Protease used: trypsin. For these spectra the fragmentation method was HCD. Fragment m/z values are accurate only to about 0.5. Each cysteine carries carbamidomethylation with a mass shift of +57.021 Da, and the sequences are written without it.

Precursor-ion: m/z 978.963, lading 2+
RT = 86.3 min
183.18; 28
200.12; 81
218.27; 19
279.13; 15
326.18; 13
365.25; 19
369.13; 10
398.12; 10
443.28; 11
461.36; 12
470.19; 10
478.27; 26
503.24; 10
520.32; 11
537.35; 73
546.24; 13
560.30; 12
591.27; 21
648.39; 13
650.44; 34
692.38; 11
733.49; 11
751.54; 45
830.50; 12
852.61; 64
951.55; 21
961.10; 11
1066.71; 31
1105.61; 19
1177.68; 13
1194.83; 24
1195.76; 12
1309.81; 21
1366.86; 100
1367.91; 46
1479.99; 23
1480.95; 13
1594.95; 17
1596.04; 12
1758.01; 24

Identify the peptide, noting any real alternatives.
AQYDLGDQDVTTIGDFAK
Reliability: secure, 99%
Other contenders: n/a

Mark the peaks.
1366.86 [y13] | 200.12 [b2] | 537.35 [y5] | 852.61 [y8] | 1367.91 [y13 M+1] | 751.54 [y7] | 650.44 [y6] | 1066.71 [y10] | 183.18 [b2-NH3] | 478.27 [b4] | 1758.01 [y16] | 1194.83 [y11] | 1479.99 [y14] | 951.55 [y9] | 1309.81 [y12] | 591.27 [b5] | 218.27 [y2] | 365.25 [y3] | 1105.61 [b10] | 1594.95 [y15] | 1480.95 [y14 M+1] | 648.39 [b6] | 1177.68 [y11-NH3] | 1195.76 [y11 M+1] | 1596.04 [y15 M+1] | 461.36 [b4-NH3] | 733.49 [y7-H2O] | 520.32 [y5-NH3]

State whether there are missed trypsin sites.
None.

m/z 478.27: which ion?
The signal at m/z 478.27 is annotated b4: the first 4 residues (AQYD), charge 1+.

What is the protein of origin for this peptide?
Uncharacterized protein (DR_1483, Q9RUA8), residues 194 to 211.